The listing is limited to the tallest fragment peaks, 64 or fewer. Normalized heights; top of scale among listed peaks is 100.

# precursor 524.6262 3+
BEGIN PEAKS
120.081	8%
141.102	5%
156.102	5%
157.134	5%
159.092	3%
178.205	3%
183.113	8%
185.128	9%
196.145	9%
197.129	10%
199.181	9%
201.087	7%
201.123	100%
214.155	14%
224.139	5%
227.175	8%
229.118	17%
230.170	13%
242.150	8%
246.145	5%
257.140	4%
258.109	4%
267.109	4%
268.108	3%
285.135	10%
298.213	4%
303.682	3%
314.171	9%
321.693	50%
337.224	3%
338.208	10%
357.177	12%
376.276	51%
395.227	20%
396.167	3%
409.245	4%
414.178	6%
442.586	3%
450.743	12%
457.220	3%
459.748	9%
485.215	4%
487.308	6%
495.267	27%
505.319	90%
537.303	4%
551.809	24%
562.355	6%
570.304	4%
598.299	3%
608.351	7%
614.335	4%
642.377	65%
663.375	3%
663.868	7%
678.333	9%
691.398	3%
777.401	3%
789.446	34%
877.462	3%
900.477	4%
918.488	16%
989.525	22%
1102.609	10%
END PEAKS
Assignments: {"y1": 376.276, "y2": 505.319, "y3": 642.377, "y3++": 321.693, "y4": 789.446, "y4++": 395.227, "y5": 918.488, "y5++": 459.748, "y6": 989.525, "y6++": 495.267, "y7": 1102.609, "y7++": 551.809, "y8++": 608.351, "b2": 229.118, "b3": 357.177, "y2-H2O": 487.308, "y5-H2O": 900.477, "y5-H2O++": 450.743, "y9-H2O++": 663.375, "y9-NH3++": 663.868, "a2": 201.123, "int LA-CO": 157.134, "int LA": 185.128, "int IL-CO": 199.181, "int AE": 201.087, "int LQ-CO": 214.155, "int IL": 227.175, "int LQ": 242.150, "int FH-CO": 257.140, "int HE": 267.109, "int FH": 285.135, "int ILA": 298.213, "int LAE": 314.171, "int EFH-H2O": 396.167, "int EFH": 414.178, "int AEFH": 485.215, "F immonium": 120.081, "intact tag": 230.170}
Peptide matches:
1. DLQILAEFHEK(tmt) | confident
Chemical formula: C69[13C]4H115N16[15N]O21; Calculated monoisotopic mass: 1570.8558 Da; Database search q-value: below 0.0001; Measured neutral mass: 1570.857 Da; Residues the ladder does not order: D1-L2

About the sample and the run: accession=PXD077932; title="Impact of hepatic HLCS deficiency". organism=Mus musculus. Recorded for this sample: run type: fraction series; material: liver; genotype: Hlcs floxed; time: 24 h fasted; tmt mix: eGFP-injected control and iCre-injected Hlcs liver knockout; fraction: 17. Proteins were digested with trypsin. Spectra from Orbitrap Fusion Lumos, fragmentation method HCD.